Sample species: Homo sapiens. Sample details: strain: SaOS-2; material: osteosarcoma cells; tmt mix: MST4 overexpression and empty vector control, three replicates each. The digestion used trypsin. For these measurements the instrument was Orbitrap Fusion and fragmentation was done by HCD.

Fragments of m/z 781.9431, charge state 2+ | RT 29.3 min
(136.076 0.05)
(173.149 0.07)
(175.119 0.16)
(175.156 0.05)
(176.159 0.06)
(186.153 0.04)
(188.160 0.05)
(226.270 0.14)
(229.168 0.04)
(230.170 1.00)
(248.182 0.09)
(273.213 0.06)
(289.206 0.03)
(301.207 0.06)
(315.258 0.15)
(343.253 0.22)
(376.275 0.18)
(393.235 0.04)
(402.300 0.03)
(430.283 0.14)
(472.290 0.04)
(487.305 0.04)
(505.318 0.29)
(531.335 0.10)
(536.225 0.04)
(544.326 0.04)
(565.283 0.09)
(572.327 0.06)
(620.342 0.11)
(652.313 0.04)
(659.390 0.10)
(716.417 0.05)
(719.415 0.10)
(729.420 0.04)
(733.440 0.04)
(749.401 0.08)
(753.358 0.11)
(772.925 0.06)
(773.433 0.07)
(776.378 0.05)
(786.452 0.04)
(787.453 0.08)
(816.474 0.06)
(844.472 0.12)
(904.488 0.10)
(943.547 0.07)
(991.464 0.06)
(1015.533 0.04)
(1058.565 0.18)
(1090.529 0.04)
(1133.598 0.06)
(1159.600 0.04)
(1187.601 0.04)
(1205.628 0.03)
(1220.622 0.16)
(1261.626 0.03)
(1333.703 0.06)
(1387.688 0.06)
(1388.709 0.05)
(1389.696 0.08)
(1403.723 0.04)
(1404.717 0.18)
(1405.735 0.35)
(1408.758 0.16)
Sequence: (+229.16)-LSTQGQVDEK(+229.16), almost certain
PTMs: a TMT 6/10/11-plex tag on the N-terminus and a TMT 6/10/11-plex tag on K10 | Formula: C61[13C]8H117N15[15N]2O23 | Precursor error: -0.1 ppm | Matched intensity: 54% | Cleavages seen: 9 of 9 | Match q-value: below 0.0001 | Protein: Serine/threonine-protein kinase SMG1 (SMG1, Q96Q15) | Protein's organism: Homo sapiens | Precursor neutral mass: 1561.872 Da | Residues whose order the peaks leave open: none
Marked peaks:
(136.076 0.05) [?]
(173.149 0.07) [?]
(175.119 0.16) [?]
(175.156 0.05) [?]
(176.159 0.06) [?]
(186.153 0.04) [?]
(188.160 0.05) [?]
(226.270 0.14) [?]
(229.168 0.04) [?]
(230.170 1.00) [intact tag]
(248.182 0.09) [?]
(273.213 0.06) [?]
(289.206 0.03) [?]
(301.207 0.06) [?]
(315.258 0.15) [a1]
(343.253 0.22) [b1]
(376.275 0.18) [y1]
(393.235 0.04) [?]
(402.300 0.03) [?]
(430.283 0.14) [b2]
(472.290 0.04) [?]
(487.305 0.04) [y2-18]
(505.318 0.29) [y2]
(531.335 0.10) [b3]
(536.225 0.04) [?]
(544.326 0.04) [?]
(565.283 0.09) [?]
(572.327 0.06) [?]
(620.342 0.11) [y3]
(652.313 0.04) [?]
(659.390 0.10) [b4]
(716.417 0.05) [b5]
(719.415 0.10) [y4]
(729.420 0.04) [?]
(733.440 0.04) [?]
(749.401 0.08) [?]
(753.358 0.11) [?]
(772.925 0.06) [p-18^2]
(773.433 0.07) [p-17^2]
(776.378 0.05) [?]
(786.452 0.04) [?]
(787.453 0.08) [?]
(816.474 0.06) [a6]
(844.472 0.12) [b6]
(904.488 0.10) [y6]
(943.547 0.07) [b7]
(991.464 0.06) [?]
(1015.533 0.04) [y7-17]
(1058.565 0.18) [b8]
(1090.529 0.04) [?]
(1133.598 0.06) [y8]
(1159.600 0.04) [?]
(1187.601 0.04) [b9]
(1205.628 0.03) [?]
(1220.622 0.16) [y9]
(1261.626 0.03) [?]
(1333.703 0.06) [?]
(1387.688 0.06) [?]
(1388.709 0.05) [?]
(1389.696 0.08) [?]
(1403.723 0.04) [?]
(1404.717 0.18) [?]
(1405.735 0.35) [?]
(1408.758 0.16) [?]